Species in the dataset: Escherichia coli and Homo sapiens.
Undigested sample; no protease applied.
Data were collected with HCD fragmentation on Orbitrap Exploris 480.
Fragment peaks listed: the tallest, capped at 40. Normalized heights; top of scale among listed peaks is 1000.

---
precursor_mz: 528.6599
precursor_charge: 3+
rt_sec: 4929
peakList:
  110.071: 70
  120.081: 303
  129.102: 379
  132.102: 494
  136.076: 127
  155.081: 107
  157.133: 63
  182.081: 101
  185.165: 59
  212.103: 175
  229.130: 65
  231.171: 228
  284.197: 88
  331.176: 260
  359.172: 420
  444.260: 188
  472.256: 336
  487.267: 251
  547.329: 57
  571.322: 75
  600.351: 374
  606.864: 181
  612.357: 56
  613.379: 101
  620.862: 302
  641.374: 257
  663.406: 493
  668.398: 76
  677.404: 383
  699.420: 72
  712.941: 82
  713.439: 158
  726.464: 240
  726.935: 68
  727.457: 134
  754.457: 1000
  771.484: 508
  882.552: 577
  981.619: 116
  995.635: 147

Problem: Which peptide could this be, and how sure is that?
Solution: RNLGSLLKPGGFLVI
Assignment confidence: secure, 99%
Other contenders: none close

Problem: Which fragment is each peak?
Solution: 120.08 imm. F, 132.10 y1, 155.08 int(PG), 212.10 int(PGG), 231.17 y2, 359.17 int(PGGF), 472.26 int(PGGFL), 547.33 b11^2, 571.32 int(PGGFLV), 613.38 a6, 620.86 b12^2, 641.37 b6, 668.40 b13-H2O^2, 677.40 b13^2, 726.46 a7, 726.94 b14^2, 754.46 b7, 882.55 b8